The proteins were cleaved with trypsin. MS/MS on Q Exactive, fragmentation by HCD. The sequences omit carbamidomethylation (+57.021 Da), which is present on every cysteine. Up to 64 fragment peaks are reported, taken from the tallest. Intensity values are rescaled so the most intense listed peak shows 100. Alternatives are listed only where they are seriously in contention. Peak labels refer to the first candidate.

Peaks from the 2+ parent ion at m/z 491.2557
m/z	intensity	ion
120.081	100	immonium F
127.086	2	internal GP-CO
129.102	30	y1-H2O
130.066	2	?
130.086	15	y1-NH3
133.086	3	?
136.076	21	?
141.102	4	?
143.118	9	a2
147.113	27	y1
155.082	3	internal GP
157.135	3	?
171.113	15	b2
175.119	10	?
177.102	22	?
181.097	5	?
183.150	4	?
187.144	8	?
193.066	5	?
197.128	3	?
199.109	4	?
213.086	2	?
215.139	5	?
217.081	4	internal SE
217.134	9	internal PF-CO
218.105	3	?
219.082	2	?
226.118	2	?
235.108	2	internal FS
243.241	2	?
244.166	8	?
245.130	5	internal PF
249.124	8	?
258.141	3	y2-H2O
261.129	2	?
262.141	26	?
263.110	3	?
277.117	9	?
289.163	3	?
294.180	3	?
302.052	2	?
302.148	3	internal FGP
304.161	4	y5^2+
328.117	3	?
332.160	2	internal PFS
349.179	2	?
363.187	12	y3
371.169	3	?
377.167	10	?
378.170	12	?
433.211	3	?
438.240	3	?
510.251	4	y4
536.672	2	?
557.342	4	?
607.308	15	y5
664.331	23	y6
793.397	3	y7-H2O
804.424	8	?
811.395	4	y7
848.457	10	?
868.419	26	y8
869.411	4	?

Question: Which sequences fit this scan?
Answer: IGFGPFSEK (99%)

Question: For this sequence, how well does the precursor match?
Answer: Calculated m/z 491.2556 implies an error of +0.1 ppm.

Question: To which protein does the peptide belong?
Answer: Fibronectin type-III domain-containing protein 3A (Fndc3a, Q8BX90), residues 741 to 749.

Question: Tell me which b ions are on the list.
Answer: b2.